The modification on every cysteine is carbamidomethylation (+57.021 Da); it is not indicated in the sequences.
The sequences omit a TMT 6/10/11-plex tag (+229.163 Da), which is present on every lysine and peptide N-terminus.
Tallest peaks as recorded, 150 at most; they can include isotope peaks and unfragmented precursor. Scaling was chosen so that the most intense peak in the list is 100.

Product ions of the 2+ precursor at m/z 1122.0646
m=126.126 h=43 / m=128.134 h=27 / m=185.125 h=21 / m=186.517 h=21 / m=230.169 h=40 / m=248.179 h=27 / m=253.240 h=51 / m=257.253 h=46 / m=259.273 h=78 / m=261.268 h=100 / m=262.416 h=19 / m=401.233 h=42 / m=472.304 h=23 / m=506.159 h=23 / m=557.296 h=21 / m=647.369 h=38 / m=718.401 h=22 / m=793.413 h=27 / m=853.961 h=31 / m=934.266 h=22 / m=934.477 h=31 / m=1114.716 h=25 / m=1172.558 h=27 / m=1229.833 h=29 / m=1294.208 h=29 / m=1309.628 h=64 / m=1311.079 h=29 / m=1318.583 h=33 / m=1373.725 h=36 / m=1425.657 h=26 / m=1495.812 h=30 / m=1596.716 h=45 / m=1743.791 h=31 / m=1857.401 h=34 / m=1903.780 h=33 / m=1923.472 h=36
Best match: GNVFATDAILATLMCCTR - fairly confident
Molecular formula: C92[13C]4H160N25[15N]O29S3; Calculated monoisotopic mass: 2242.1111 Da; Precursor error: +1.6 ppm; Bonds covered: 5 of 17; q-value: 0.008; Taxon: Mytilus galloprovincialis
Labelled peaks:
1309.628 → y11
1596.716 → y14
126.126 → reporter ion
401.233 → b2
230.169 → whole tag
647.369 → b4
934.477 → b7
1743.791 → y15
128.134 → reporter ion
472.304 → a3
718.401 → b5

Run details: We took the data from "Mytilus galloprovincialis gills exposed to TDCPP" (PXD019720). In terms of species, the sample is from Mytilus galloprovincialis. Conditions of this sample: run type: fraction series; material: gills; mixed conditions: control, solvent control (acetone) and TDCPP 10 µg/L at 7 and 28 days; extract: high pH reversed-phase peptide fraction; fraction: fraction 8. Proteins were digested with trypsin. Mass spectrometer used: LTQ Orbitrap Elite.